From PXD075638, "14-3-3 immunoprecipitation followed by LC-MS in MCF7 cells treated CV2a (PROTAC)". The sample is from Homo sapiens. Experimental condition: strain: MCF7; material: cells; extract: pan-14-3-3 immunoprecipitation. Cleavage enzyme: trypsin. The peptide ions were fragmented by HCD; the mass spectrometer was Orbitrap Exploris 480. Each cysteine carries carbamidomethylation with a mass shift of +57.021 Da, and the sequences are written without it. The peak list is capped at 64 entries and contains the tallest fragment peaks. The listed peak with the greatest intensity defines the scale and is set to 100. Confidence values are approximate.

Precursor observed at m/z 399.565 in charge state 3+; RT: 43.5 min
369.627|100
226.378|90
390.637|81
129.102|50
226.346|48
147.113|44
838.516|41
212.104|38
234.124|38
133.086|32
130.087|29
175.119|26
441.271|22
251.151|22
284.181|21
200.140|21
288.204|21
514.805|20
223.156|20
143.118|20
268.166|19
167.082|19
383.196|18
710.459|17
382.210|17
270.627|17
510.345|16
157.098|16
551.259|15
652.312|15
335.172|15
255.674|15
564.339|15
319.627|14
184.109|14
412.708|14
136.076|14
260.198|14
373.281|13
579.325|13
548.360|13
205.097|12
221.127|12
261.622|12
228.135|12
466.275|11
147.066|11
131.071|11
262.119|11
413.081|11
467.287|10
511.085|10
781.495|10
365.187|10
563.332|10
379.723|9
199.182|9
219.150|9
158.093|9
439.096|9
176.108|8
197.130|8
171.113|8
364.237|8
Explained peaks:
  129.102 y1-H2O
  130.087 y1-NH3
  147.113 y1
  184.109 a2
  212.104 b2
  255.674 y4++
  260.198 y2
  373.281 y3
  412.708 b8++
  510.345 y4
  710.459 y6
  781.495 y7
  838.516 y8
Possible peptides:
* PNFGASLHILK | confident
Calculated monoisotopic mass: 1195.6713 Da | Matched intensity: 24% | From protein: Galactocerebrosidase (GALC, P54803) | Protein positions: 89-99 | Organism: Homo sapiens | Measured neutral mass: 1195.673 Da | Order not fixed by the main ion series: P1-N2, S6-L7